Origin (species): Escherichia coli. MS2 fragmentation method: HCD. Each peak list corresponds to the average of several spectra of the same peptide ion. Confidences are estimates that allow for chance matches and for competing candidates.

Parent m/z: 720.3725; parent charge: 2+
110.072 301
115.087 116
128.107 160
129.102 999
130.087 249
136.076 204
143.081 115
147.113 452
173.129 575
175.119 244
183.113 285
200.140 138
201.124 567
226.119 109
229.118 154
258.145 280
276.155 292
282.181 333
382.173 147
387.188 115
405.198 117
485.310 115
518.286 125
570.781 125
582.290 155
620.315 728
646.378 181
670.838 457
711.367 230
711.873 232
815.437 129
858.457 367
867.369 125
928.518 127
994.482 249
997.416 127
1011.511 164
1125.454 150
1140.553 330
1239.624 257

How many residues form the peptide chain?
Its length is 12 residues.

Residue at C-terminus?
K, lysine.

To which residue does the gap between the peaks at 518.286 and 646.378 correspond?
Subtraction gives 128.092, which matches the residue mass of lysine (K) (128.095).

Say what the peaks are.
129.102: y1-H2O
620.315: y10++
173.129: a2
201.124: b2
670.838: y11++
147.113: y1
858.457: y7
282.181: b3-H2O
1140.553: y9
110.072: imm. H
276.155: y2
183.113: b2-H2O
258.145: y2-H2O
1239.624: y10
994.482: y8-NH3
130.087: y1-NH3
711.873: p-H2O++ 13C
711.367: p-H2O++
646.378: y5
1011.511: y8
582.290: b5
229.118: internal VE
382.173: internal VEH[Oxidation]
518.286: y4
570.781: y9++
405.198: y3
387.188: y3-H2O

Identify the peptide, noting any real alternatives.
VTVEH[Oxidation]PDKLEEK, confident, 99%